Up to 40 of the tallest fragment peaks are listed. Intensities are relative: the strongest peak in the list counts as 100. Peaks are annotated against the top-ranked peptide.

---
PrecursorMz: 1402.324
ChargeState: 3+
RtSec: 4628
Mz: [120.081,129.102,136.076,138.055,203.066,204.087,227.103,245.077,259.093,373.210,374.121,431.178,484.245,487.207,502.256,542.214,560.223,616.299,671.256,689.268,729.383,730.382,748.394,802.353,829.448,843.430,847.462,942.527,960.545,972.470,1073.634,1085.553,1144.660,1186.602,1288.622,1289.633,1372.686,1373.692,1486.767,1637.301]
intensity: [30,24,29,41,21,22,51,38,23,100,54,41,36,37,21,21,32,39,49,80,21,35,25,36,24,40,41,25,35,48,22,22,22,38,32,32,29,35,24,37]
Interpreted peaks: 373.210 y3; 502.256 y4; 616.299 y5; 729.383 y6; 843.430 y7; 972.470 y8; 1085.553 y9; 1186.602 y10; 1372.686 y11; 203.066 b2; 431.178 b4; 560.223 b5; 689.268 b6; 802.353 b7; 129.102 y1-H2O; 484.245 y4-H2O; 542.214 b5-H2O; 671.256 b6-H2O; 227.103 internal-PE; 245.077 internal-DE; 259.093 internal-EE; 374.121 internal-DEE; 487.207 internal-LDEE; 120.081 Imm-F; 1373.692 y11 isotope
Plausible peptides:
1. SDLDEEIMPEEDIVSRSQFPESWLWTIENLNEPEK [90%]
Chemical formula: C185H278N44O66S
Monoisotopic mass: 4203.9471 Da
Matched intensity: 68%
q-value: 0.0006
Source protein: Complement C3 (C3, A0A6J2C6Z1)
Residues: 748-782
Measured neutral mass: 4203.950 Da

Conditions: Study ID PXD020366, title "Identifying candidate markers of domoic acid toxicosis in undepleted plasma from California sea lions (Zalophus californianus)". The biological source of the sample is Zalophus californianus. Re-analysis of undepleted plasma from California sea lions with or without chronic domoic acid toxicosis, to find candidate protein markers of the disease. 31 plasma samples (14 with toxicosis, 17 without) were analysed in randomized order by label-free shotgun proteomics, with a pooled sample as technical replicate. Recorded for this sample: material: plasma, undepleted. Proteins were subjected to digestion with trypsin. The instrument was Orbitrap Fusion Lumos.